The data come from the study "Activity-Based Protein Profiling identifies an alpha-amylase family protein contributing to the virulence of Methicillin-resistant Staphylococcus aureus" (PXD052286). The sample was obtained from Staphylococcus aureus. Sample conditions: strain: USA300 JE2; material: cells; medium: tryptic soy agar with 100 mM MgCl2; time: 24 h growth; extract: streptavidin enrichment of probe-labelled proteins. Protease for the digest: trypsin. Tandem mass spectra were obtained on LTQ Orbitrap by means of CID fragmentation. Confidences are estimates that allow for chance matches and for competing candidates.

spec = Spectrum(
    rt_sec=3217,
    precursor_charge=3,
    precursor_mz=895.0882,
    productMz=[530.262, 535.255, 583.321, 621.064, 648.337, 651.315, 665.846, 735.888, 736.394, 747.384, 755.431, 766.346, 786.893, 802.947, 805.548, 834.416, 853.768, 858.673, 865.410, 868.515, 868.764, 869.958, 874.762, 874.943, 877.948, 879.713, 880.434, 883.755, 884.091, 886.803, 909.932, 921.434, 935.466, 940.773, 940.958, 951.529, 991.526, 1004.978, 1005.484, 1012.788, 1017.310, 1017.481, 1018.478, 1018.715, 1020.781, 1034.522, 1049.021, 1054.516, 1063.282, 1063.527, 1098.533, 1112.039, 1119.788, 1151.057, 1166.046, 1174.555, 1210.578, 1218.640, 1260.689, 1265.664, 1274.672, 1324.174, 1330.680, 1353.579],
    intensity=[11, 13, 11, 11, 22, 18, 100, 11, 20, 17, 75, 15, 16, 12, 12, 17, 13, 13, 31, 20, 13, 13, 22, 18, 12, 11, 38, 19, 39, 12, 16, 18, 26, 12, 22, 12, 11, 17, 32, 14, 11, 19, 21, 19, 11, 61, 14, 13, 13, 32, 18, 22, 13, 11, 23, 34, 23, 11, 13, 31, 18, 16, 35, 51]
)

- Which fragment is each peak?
  internal PAFDV 530.262; y4 535.255; y5 648.337; b6 651.315; y11++ 665.846; b7 766.346; y13++ 786.893; y6 834.416; b8 865.410; y15++ 909.932; y7 935.466; y8 1063.527; y20-NH3++ 1166.046; y20++ 1174.555; y11 1330.680; b12 1353.579

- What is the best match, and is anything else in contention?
  TYAPAFDVDMNQPGIQTWLQEMK
Chance of being right: 99%

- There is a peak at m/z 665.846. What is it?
  For m/z 665.846, the assignment is y11++: the last 11 residues (PGIQTWLQEMK), charge 2+.